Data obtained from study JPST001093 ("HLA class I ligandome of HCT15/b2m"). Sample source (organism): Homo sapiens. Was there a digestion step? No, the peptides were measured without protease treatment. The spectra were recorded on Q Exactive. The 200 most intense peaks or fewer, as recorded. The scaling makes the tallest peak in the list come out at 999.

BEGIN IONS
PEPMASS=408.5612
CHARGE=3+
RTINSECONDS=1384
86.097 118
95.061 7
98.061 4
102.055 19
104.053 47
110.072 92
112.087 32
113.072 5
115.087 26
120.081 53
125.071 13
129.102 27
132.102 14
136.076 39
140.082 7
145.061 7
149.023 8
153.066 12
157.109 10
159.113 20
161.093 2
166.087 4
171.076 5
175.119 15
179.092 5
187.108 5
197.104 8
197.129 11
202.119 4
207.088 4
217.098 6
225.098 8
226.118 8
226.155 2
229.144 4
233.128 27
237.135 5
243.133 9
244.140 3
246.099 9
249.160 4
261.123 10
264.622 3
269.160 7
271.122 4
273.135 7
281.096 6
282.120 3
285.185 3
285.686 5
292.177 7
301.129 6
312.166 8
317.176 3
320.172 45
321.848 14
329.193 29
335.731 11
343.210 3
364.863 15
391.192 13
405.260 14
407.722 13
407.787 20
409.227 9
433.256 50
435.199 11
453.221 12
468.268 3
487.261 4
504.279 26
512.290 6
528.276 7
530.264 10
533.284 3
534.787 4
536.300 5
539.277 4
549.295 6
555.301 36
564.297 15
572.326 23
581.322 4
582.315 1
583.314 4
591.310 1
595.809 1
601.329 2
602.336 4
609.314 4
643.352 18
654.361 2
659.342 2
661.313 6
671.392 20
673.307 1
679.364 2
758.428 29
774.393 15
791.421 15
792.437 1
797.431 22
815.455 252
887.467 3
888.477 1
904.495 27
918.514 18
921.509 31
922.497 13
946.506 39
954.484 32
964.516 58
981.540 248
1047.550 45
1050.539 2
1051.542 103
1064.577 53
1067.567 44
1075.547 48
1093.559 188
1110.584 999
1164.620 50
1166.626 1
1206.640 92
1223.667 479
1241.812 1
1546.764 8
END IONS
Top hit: RYLMRSREI
ID confidence: 0.99
Chemical formula: C52H90N18O14S
Calculated mass: 1222.6605 Da
Matched intensity: 26%
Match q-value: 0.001
From protein: Microspherule protein 1 (MCRS1, Q96EZ8)
Location: 355-363
Observed mass: 1222.662 Da
Stretches of unproven order: S6-E8
Ion assignments:
86.097  Imm-L/I
102.055  Imm-E
104.053  Imm-M
112.087  Imm-R-NH3
132.102  y1
136.076  Imm-Y
243.133  y2-H2O
292.177  a2
320.172  b2
405.260  a3
433.256  b3
504.279  y4
536.300  a4
564.297  b4
643.352  y5-NH3
774.393  y6-NH3
791.421  y6
946.506  b7-NH3
1050.539  y8-NH3
1067.567  y8
1075.547  b8-NH3
1223.667  prec